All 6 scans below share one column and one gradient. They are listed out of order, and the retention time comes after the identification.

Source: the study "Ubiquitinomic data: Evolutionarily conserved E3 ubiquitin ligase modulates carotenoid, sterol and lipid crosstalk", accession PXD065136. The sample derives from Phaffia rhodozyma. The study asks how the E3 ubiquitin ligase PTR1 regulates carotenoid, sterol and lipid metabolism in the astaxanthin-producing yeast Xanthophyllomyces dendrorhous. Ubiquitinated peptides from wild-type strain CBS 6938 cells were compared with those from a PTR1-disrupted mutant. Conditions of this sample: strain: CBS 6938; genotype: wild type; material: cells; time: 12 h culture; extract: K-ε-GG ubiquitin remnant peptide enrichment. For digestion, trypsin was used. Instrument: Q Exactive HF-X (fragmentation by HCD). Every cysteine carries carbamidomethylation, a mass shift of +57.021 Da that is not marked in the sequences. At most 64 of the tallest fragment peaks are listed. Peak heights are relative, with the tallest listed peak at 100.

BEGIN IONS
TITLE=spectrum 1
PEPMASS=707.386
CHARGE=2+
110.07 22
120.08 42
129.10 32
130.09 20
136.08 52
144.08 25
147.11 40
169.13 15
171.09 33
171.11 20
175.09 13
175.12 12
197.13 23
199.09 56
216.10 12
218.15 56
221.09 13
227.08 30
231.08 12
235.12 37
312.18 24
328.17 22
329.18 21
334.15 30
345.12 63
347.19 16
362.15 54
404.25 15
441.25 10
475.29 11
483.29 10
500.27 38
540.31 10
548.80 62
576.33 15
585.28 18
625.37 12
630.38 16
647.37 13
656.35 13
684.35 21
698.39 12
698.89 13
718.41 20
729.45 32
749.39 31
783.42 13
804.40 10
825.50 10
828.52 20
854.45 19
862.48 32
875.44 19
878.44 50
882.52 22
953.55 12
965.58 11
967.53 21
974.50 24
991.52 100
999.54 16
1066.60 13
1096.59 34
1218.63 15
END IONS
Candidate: VAFPHLYNSLPR (0.99)
Annotated peaks:
175.12	y1
749.39	y6
862.48	y7
999.54	y8
500.27	y8(2+)
1096.59	y9
548.80	y9(2+)
171.11	b2
698.39	parent-18(2+)
110.07	imm(H)
120.08	imm(F)
136.08	imm(Y)
698.89	parent-18(2+) M+1
Elution time: 78.8 minutes

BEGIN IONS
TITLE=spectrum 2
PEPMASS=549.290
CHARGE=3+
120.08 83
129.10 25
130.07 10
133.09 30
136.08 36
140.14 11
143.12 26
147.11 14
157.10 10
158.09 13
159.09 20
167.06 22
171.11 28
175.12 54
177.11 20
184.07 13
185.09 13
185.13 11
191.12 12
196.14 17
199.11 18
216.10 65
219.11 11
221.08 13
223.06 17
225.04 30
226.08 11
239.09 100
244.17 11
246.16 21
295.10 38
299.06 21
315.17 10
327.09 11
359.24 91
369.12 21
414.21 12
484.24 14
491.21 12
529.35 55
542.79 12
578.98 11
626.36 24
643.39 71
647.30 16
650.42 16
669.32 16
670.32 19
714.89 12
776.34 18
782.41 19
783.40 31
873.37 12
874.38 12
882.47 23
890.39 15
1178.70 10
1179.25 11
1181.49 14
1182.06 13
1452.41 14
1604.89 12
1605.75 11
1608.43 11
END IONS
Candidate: TPSPTYENLNGIIAR (0.99)
Annotated peaks:
175.12	y1
246.16	y2
359.24	y3
529.35	y5
643.39	y6
199.11	b2
484.24	b5
647.30	b6
776.34	b7
890.39	b8
158.09	y1-17
626.36	y6-17
873.37	b8-17
171.11	a2
491.21	internal-PTYE
136.08	imm(Y)
Elution time: 78.3 minutes

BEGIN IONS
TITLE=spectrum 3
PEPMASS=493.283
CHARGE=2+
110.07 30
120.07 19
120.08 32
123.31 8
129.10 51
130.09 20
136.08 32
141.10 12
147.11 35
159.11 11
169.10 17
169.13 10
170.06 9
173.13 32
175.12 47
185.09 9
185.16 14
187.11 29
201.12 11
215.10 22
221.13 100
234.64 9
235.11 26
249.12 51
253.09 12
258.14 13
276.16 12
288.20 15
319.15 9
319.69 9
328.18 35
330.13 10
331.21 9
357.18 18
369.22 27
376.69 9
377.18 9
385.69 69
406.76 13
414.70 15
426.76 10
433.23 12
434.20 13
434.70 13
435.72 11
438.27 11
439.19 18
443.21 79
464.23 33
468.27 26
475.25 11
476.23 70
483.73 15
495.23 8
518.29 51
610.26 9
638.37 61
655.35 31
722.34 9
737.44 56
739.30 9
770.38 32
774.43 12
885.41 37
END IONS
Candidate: TFVGIHGVR (0.98)
Annotated peaks:
175.12	y1
331.21	y3
468.27	y4
234.64	y4(2+)
638.37	y6
319.69	y6(2+)
737.44	y7
369.22	y7(2+)
249.12	b2
518.29	b5
655.35	b6
328.18	b6(2+)
221.13	a2
110.07	imm(H)
120.08	imm(F)
Elution time: 39.7 minutes

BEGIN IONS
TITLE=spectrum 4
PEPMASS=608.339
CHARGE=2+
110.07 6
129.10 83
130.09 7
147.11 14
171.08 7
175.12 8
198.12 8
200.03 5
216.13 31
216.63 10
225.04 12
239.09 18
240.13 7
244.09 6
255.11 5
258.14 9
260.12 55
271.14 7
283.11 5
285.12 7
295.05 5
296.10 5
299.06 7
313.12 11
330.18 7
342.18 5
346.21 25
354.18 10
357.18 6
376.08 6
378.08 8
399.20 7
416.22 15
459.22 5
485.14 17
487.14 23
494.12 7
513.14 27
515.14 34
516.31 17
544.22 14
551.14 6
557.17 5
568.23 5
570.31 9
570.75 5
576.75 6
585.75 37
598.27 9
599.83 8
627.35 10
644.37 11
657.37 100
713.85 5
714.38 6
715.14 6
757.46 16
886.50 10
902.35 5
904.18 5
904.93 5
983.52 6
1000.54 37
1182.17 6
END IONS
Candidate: SKNELQGIAQK (0.99)
Annotated peaks:
147.11	y1
346.21	y3
516.31	y5
644.37	y6
757.46	y7
886.50	y8
1000.54	y9
216.13	b2
330.18	b3
459.22	b4
129.10	y1-18
130.09	y1-17
258.14	y2-17
627.35	y6-17
983.52	y9-17
198.12	b2-18
599.83	parent-17(2+)
357.18	internal-NEL
Elution time: 24.9 minutes

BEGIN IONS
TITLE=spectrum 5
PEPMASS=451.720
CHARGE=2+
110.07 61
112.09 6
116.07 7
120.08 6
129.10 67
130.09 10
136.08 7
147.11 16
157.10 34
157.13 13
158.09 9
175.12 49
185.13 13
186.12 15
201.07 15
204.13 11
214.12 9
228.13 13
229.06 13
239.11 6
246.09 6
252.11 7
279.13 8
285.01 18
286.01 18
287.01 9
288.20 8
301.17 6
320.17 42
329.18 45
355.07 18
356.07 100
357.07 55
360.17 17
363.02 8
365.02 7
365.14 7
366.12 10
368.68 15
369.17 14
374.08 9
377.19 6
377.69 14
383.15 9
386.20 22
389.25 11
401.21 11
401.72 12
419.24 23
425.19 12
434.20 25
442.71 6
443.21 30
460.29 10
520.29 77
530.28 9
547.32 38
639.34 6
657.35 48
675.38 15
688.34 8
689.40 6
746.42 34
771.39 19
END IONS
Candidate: MNHTMLR (0.99)
Annotated peaks:
175.12	y1
288.20	y2
419.24	y3
520.29	y4
657.35	y5
329.18	y5(2+)
771.39	y6
386.20	y6(2+)
246.09	b2
383.15	b3
158.09	y1-17
639.34	y5-18
320.17	y5-18(2+)
377.19	y6-18(2+)
377.69	y6-17(2+)
229.06	b2-17
365.14	b3-18
366.12	b3-17
442.71	parent-18(2+)
443.21	parent-17(2+)
239.11	internal-HT
252.11	internal-NH
110.07	imm(H)
112.09	imm(R-17)
Elution time: 15.7 minutes

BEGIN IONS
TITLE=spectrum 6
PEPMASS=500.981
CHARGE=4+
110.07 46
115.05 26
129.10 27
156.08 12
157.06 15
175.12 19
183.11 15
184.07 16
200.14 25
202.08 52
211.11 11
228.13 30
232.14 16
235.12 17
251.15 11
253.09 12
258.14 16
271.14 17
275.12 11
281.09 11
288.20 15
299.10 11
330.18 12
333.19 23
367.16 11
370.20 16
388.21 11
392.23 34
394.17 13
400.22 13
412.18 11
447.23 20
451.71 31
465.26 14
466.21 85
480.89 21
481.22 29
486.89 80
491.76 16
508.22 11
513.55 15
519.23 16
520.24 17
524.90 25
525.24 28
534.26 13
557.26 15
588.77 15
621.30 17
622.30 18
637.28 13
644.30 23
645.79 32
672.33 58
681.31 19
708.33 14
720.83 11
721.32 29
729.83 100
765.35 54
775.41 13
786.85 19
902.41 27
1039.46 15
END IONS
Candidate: GGSNLNPANHHHGSSSNTGR (0.99)
Annotated peaks:
175.12	y1
232.14	y2
333.19	y3
447.23	y4
534.26	y5
621.30	y6
708.33	y7
765.35	y8
902.41	y9
451.71	y9(2+)
1039.46	y10
520.24	y10(2+)
588.77	y11(2+)
645.79	y12(2+)
681.31	y13(2+)
729.83	y14(2+)
486.89	y14(3+)
786.85	y15(2+)
524.90	y15(3+)
115.05	b2
202.08	b3
637.28	y12-17(2+)
720.83	y14-18(2+)
721.32	y14-17(2+)
184.07	b3-18
299.10	b4-17
412.18	b5-17
525.24	b6-18
200.14	internal-NL-28
228.13	internal-NL
275.12	internal-HH
557.26	internal-PANHH
110.07	imm(H)
Elution time: 7.2 minutes